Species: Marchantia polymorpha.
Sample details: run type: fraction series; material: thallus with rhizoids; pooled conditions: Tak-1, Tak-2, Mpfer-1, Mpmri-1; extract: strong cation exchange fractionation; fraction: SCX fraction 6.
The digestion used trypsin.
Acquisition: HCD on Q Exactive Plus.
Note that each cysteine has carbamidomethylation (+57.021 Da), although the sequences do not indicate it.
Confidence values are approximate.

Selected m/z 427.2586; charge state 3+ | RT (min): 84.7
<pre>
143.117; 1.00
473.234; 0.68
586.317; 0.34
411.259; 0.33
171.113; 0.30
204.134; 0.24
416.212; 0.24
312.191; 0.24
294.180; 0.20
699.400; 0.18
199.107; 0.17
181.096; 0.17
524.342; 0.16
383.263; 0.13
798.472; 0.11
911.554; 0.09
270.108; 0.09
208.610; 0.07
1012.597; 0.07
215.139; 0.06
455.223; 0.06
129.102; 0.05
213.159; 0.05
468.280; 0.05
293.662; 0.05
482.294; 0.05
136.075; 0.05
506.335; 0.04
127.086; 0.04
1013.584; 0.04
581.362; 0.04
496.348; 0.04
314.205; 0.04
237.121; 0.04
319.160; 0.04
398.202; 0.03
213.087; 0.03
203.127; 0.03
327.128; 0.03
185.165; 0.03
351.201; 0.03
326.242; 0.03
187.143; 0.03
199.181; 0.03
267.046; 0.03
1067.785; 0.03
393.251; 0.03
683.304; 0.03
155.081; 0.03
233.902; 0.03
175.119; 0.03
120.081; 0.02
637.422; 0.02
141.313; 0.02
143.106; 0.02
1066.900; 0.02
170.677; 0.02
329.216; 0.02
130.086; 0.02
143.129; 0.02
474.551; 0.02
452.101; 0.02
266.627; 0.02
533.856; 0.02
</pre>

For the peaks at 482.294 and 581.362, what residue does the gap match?
Taking the difference yields 99.068, in agreement with valine (V), residue mass 99.068.

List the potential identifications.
{"GIPTLVILGPDGK": "firm"}

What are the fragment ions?
y2 (204.134), y3 (319.160), y4 (416.212), y4++ (208.610), y5 (473.234), y5++ (237.121), y6 (586.317), y6++ (293.662), y7 (699.400), y8 (798.472), y9 (911.554), y10 (1012.597), b2 (171.113), b5 (482.294), b6 (581.362), y1-H2O (129.102), y1-NH3 (130.086), y4-H2O (398.202), y5-H2O (455.223), b4-H2O (351.201), a2 (143.117), internal GP-CO (127.086), internal GP (155.081), internal PT-H2O (181.096), internal LV-CO (185.165), internal TL-CO (187.143), internal PT (199.107), internal PD (213.087), internal LV (213.159), internal TL (215.139), internal GPD (270.108), internal IPT-H2O (294.180), internal IPT (312.191), internal TLV (314.205), internal LVI (326.242), internal GPDG (327.128), internal VILG (383.263), internal PTLV (411.259), internal PTLVI (524.342), internal PTLVIL (637.422)